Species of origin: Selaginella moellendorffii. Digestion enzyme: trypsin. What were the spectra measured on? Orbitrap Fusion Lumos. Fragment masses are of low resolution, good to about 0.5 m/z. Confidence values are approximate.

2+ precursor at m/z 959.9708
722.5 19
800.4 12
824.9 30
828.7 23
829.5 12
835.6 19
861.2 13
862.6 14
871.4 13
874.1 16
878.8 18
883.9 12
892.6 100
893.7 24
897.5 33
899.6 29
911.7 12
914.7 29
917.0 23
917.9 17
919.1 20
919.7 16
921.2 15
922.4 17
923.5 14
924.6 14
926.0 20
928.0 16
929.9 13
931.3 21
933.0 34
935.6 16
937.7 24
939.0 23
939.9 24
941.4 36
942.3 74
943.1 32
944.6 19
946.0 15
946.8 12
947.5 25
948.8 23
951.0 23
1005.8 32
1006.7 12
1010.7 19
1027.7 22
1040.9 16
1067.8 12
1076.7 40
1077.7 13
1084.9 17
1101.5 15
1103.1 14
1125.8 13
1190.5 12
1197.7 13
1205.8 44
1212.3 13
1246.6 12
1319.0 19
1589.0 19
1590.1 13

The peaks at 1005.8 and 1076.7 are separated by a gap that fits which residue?
Spacing 70.9 -> alanine (A), residue mass 71.0.

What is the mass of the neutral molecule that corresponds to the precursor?
1917.927 Da, calculated as (m/z − 1.00728) × 2.

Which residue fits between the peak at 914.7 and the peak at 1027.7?
That is a gap of 113.0, so it matches leucine or isoleucine (L/I) (residue mass 113.1).

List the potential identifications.
  QEITELEALGLM[Oxidation]DEPSK (99%)

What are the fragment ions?
722.5 is y6, 835.6 is y7, 892.6 is y8, 893.7 is y8 isotope, 914.7 is b8, 1005.8 is y9, 1006.7 is y9 isotope, 1010.7 is b9-NH3, 1027.7 is b9, 1076.7 is y10, 1077.7 is y10 isotope, 1205.8 is y11, 1589.0 is b14, 1590.1 is b14 isotope